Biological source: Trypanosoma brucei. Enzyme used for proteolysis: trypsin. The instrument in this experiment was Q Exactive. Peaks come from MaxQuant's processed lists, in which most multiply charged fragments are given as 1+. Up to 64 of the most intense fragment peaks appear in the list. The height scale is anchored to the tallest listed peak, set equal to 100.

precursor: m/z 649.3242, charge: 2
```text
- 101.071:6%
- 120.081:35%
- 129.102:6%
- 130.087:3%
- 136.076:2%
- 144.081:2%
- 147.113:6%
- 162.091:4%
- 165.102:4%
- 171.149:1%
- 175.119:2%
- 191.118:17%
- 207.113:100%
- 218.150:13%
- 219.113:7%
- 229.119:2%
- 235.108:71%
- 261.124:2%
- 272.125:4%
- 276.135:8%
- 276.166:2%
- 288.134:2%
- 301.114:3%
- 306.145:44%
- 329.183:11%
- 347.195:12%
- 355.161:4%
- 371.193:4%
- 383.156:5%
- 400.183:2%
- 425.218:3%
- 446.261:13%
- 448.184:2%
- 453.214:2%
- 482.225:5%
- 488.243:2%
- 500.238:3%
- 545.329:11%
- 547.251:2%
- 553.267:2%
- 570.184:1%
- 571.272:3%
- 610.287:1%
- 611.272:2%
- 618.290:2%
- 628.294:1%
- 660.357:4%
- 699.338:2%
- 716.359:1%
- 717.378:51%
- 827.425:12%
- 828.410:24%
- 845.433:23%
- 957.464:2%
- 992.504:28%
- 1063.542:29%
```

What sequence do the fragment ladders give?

Charge 2+ and m/z 649.3242 put the neutral mass of the precursor at 1296.634 Da.

Start at 19.018 (water plus a proton) and follow the y series from the C-terminus:
y1 147.113: +128.095 = K
y2 218.150: +71.037 = A
y3 347.195: +129.045 = E
y4 446.261: +99.066 = V
y5 545.329: +99.068 = V
y6 660.357: +115.028 = D
y7 717.378: +57.021 = G
y8 845.433: +128.055 = Q
y9 992.504: +147.071 = F
y10 1063.542: +71.038 = A
From: last y ion; to: whole peptide (MH+); difference: 234.10 = a gap, perhaps A + Y, or F + S, or H + P

b series read N-terminus first; origin at a proton (1.007):
b2 235.108: +234.101 = a gap, perhaps A + Y, or F + S, or H + P
b3 306.145: +71.037 = A
b4 453.214: +147.069 = F

The steps fix <234.101>AFQGDVVEAK, where a mass stands for residues that they leave open.

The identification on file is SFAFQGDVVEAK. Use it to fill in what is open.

234.101: SF, 234.100 by calculation
The whole peptide comes to 1296.635 Da, against 1296.634 measured.

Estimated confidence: confident, 99%
Fragment annotation:
immonium Q	101.071
immonium F	120.081
y1-H2O	129.102
y1-NH3	130.087
y1	147.113
internal-FA-CO	191.118
a2	207.113
y2	218.150
internal-FA	219.113
internal-VE	229.119
b2	235.108
internal-GDV	272.125
internal-FQ	276.135
b3-H2O	288.134
internal-QGD	301.114
b3	306.145
y3-H2O	329.183
y3	347.195
internal-GDVV	371.193
internal-QGDV	400.183
a4	425.218
y4	446.261
internal-FQGD	448.184
b4	453.214
y9-NH3++	488.243
y5	545.329
y6	660.357
y7	717.378
y8-H2O	827.425
y8-NH3	828.410
y8	845.433
y9	992.504
y10	1063.542